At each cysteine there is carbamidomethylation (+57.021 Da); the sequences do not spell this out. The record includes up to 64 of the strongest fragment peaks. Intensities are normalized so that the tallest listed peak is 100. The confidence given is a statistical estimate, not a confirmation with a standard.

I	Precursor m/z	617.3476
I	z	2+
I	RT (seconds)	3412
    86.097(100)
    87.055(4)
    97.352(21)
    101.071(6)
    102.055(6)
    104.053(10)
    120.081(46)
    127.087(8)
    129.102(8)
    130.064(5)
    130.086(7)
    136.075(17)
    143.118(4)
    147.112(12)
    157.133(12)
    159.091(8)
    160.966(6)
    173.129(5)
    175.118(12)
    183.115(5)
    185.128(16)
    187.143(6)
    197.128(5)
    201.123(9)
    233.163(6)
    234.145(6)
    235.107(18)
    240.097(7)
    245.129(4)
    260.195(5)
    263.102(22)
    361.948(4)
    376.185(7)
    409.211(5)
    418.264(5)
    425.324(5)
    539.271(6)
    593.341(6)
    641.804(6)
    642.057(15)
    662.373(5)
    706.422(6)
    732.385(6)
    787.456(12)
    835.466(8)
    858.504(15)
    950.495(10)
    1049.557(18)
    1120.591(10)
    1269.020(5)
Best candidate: IAVDELFASLR - 98%
Mods: none
Monoisotopic mass: 1232.6765 Da
Precursor mass error: +3.4 ppm
Matched intensity: 47%
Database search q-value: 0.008
Annotation: y1 +R = 175.118 | y5 = 593.341 | y6 +L = 706.422 | y7 +E = 835.466 | y8 +D = 950.495 | y9 +V = 1049.557 | y10 +A = 1120.591 | b2 +IA = 185.128 | a2 = 157.133 | int SL-CO = 173.129 | int SL = 201.123 | L/I immonium = 86.097 | E immonium = 102.055 | F immonium = 120.081

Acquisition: The sample under study is from Canis lupus lupus. Recorded for this sample: material: periodontal ligament stem cells. Proteins were cut into peptides with trypsin. Acquisition was done on Q Exactive.